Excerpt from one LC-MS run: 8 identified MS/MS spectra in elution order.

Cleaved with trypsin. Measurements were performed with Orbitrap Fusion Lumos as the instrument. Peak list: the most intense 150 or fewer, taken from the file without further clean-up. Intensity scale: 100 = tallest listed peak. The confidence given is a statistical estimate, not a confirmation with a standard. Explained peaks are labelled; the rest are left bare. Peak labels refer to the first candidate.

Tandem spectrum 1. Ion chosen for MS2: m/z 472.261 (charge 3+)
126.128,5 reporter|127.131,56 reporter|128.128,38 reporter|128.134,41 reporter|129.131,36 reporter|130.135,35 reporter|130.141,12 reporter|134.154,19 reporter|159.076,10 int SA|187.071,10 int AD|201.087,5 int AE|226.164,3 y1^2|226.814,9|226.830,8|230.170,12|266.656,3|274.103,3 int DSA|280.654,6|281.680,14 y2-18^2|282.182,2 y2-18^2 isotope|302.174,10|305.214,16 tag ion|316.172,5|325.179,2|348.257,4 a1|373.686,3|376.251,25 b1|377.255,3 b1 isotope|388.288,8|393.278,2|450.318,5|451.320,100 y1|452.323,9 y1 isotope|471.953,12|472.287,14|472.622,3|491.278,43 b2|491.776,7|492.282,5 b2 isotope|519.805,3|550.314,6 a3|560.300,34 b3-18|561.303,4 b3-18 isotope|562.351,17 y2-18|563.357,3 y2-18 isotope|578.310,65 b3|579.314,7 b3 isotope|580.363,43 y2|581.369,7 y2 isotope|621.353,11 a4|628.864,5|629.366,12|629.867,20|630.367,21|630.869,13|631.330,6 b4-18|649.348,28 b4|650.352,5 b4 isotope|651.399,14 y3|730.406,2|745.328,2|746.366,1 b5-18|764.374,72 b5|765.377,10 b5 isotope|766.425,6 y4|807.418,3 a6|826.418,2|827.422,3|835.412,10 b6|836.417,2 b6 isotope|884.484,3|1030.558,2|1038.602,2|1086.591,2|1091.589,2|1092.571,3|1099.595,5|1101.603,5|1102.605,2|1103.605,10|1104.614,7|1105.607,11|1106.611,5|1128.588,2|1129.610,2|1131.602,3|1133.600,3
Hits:
- [TMTpro]-ADSADAEK[TMTpro] (prob. 99%)

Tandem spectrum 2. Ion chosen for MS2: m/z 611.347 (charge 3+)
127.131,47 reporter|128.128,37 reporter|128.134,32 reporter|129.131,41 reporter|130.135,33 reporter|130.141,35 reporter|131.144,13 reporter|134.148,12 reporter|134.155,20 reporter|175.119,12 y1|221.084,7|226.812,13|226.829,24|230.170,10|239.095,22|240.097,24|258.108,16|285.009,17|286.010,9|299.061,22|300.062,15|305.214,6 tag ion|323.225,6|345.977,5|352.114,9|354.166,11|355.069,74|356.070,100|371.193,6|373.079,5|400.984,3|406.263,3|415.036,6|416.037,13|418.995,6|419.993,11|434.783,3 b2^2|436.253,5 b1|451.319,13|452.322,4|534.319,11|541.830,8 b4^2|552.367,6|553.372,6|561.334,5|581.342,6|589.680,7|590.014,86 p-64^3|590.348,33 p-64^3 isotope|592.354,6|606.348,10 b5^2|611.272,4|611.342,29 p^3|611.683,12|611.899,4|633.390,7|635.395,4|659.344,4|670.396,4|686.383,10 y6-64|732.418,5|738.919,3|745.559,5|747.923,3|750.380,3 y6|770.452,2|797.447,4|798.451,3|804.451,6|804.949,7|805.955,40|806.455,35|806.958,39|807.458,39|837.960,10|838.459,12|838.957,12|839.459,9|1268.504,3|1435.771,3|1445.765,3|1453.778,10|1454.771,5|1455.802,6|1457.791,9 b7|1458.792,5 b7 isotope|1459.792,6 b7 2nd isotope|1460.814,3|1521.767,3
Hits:
- [TMTpro]-MK[TMTpro]VDEM[Oxidation]VTVR (prob. 90%)

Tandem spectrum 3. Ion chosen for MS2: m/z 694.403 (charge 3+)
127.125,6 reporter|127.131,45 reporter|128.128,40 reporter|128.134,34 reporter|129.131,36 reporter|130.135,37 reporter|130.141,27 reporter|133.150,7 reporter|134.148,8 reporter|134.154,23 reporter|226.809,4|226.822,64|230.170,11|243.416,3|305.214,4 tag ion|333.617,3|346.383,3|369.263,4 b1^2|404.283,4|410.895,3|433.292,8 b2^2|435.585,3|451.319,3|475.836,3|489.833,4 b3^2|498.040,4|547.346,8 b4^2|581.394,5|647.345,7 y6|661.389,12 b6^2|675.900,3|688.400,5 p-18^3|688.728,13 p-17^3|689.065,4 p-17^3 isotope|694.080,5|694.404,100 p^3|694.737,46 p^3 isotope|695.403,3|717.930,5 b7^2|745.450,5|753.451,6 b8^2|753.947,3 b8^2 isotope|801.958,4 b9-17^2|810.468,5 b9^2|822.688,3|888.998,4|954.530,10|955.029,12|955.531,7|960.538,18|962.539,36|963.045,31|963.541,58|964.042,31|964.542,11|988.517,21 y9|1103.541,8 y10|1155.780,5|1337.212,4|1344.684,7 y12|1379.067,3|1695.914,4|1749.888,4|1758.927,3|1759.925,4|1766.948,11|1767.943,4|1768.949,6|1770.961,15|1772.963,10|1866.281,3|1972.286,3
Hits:
- [TMTpro]-K[TMTpro]QLDNNLANISSR (prob. 99%)

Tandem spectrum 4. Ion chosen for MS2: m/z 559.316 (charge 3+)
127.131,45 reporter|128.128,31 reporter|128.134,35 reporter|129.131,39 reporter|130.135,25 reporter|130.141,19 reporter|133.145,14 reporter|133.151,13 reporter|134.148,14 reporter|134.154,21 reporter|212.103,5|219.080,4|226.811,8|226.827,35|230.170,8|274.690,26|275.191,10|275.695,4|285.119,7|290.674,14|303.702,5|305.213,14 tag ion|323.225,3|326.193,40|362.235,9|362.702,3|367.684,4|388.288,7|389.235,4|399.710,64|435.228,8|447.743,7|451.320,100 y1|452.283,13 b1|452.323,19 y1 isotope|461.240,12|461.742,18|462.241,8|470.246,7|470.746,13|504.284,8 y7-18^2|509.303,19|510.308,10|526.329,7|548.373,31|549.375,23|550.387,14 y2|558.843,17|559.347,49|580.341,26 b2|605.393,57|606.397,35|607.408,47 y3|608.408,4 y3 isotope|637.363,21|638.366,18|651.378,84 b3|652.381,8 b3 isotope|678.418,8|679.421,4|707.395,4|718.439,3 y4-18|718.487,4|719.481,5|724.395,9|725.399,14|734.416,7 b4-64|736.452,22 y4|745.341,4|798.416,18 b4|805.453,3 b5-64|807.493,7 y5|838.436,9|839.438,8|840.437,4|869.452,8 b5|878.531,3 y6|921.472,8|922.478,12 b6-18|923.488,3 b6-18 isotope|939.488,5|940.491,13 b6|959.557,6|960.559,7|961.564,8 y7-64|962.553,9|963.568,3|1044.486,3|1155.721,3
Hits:
- [TMTpro]-FQAM[Oxidation]AAEGVK[TMTpro] (prob. 99%)

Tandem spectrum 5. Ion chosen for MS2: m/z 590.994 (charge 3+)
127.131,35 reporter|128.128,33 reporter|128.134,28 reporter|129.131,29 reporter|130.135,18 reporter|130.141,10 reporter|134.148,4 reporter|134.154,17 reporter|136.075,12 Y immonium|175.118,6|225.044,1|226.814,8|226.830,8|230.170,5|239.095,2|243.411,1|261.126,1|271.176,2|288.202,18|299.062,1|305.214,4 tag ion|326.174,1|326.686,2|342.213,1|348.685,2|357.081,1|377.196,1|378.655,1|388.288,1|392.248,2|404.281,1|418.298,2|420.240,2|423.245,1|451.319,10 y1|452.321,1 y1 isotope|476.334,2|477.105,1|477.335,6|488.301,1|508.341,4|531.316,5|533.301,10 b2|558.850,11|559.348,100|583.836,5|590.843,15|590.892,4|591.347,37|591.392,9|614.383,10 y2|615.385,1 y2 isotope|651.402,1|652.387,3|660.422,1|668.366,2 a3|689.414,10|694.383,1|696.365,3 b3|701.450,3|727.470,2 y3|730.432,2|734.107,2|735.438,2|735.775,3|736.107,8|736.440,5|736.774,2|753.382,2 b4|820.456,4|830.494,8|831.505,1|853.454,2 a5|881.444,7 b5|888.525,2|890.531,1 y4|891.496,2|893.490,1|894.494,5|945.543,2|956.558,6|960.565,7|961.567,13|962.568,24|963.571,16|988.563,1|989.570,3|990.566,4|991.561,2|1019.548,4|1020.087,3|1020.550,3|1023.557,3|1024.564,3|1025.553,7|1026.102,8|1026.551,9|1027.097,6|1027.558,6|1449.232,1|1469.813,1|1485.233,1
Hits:
- [TMTpro]-NNYGQYLYK[TMTpro] (prob. 90%)

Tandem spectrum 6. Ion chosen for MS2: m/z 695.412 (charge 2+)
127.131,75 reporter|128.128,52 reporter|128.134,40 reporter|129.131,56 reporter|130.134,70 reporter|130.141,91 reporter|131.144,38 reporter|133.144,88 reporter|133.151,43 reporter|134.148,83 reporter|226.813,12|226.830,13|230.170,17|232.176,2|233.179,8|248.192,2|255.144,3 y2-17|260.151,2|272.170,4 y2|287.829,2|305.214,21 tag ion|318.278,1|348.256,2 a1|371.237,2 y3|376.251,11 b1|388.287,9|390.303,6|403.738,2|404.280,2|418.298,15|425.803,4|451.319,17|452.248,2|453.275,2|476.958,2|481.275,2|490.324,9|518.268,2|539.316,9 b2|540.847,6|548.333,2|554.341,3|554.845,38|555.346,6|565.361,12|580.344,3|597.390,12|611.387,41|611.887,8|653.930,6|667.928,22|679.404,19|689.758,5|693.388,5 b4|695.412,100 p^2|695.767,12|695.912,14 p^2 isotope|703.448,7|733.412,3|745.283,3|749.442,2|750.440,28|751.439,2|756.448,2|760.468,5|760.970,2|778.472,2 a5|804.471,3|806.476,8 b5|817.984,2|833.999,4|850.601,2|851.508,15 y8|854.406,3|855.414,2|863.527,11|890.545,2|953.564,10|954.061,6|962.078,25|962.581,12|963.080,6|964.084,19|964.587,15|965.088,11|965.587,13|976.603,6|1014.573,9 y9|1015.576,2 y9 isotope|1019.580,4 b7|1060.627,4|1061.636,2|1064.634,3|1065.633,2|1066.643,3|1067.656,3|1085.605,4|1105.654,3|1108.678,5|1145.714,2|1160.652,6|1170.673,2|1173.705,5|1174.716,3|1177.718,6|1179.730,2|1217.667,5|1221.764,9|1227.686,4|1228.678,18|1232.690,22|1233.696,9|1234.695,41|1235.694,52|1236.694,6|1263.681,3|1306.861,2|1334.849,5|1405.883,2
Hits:
- [TMTpro]-AYPGLVNVPR (prob. 90%)
Apparently also in the isolation window: [TMTpro]-IK[TMTpro]EELIANNK[TMTpro] (3+), giving y1 = 451.319 | y2 = 565.361 | y3 = 679.404 | y4 = 750.440 | b2 = 850.601 | y5 = 863.527 | y6 = 976.603 | y7 = 1105.654 | b4 = 1108.678 | b5 = 1221.764 | y8 = 1234.695 | b6 = 1334.849 | b7 = 1405.883

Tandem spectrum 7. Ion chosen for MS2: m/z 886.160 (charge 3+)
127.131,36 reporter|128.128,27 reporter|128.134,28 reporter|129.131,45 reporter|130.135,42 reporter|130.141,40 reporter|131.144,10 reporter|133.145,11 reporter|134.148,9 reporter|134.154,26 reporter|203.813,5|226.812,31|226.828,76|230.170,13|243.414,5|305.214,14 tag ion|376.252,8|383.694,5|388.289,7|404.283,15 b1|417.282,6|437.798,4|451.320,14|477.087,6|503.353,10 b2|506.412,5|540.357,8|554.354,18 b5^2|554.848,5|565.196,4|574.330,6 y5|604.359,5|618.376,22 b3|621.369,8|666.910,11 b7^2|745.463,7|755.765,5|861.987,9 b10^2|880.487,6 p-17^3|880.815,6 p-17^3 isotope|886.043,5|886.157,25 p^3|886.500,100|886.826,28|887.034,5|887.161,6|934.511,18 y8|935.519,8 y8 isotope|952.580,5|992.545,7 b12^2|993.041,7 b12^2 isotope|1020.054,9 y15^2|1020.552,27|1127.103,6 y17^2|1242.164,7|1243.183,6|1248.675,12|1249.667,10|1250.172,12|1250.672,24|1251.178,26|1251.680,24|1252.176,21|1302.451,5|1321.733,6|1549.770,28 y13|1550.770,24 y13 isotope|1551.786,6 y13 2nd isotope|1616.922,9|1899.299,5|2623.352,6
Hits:
- [TMTpro]-VVDGK[TMTpro]PQFQDNFVTLANR (prob. 90%)

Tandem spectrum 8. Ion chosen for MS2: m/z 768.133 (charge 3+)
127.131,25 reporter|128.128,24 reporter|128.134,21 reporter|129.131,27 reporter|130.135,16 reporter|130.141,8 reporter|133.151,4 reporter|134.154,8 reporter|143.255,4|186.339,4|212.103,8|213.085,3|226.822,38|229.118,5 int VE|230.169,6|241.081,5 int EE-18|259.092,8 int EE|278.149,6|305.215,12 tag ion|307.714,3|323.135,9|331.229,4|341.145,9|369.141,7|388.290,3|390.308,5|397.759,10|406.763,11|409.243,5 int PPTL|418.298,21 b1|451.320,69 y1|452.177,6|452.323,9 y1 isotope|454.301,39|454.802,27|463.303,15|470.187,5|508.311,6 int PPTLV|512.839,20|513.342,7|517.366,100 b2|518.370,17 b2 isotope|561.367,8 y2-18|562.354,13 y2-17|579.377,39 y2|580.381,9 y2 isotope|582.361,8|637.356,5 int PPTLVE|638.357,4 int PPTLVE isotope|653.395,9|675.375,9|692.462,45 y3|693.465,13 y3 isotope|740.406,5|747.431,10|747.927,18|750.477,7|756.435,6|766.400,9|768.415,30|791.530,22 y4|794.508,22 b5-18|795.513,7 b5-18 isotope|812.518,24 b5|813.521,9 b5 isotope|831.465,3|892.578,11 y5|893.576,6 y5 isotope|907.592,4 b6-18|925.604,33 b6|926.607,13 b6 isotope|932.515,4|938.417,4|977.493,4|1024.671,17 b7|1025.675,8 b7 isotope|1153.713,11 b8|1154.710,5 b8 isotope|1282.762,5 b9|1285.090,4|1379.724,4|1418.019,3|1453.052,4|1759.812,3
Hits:
- [TMTpro]-IVPPTLVEEQTVLQK[TMTpro] (prob. 99%)